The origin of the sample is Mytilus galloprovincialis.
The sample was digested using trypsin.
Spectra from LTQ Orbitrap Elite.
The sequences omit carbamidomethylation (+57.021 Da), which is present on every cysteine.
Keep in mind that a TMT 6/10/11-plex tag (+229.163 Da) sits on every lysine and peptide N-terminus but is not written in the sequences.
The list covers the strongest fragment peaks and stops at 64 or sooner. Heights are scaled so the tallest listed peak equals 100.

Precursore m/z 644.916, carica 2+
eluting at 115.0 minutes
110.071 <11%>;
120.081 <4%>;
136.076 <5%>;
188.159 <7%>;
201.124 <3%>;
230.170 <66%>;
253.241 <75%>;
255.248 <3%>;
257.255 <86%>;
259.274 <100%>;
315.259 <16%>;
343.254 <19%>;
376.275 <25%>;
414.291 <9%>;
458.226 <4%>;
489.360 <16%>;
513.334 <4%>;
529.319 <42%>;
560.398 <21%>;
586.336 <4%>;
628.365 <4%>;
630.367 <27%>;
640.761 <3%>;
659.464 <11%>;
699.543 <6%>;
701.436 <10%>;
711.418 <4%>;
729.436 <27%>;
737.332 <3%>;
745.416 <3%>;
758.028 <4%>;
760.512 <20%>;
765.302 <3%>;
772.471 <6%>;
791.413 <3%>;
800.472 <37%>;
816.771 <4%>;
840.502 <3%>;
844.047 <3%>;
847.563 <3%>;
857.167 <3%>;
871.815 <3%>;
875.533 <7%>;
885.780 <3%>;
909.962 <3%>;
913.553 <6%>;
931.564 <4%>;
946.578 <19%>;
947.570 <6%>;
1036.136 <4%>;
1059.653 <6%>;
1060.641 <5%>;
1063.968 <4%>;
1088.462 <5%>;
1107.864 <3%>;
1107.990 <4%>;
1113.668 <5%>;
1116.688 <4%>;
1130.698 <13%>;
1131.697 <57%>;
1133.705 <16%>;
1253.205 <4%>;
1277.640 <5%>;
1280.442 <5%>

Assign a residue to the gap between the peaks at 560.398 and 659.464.
The observed gap, 99.066, agrees with the residue mass of valine (V), 99.068.

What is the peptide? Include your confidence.
- LADTVAIK - 99%

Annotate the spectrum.
230.170 intact tag | 315.259 a1 | 343.254 b1 | 376.275 y1 | 414.291 b2 | 489.360 y2 | 529.319 b3 | 560.398 y3 | 630.367 b4 | 659.464 y4 | 701.436 a5 | 711.418 b5-H2O | 729.436 b5 | 760.512 y5 | 800.472 b6 | 875.533 y6 | 913.553 b7 | 946.578 y7

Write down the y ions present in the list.
y1, y2, y3, y4, y5, y6 and y7.

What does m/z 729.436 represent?
m/z: 729.436 | Ion: b5 | Description: the first 5 residues (LADTV), charge 1+

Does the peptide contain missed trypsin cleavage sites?
None present.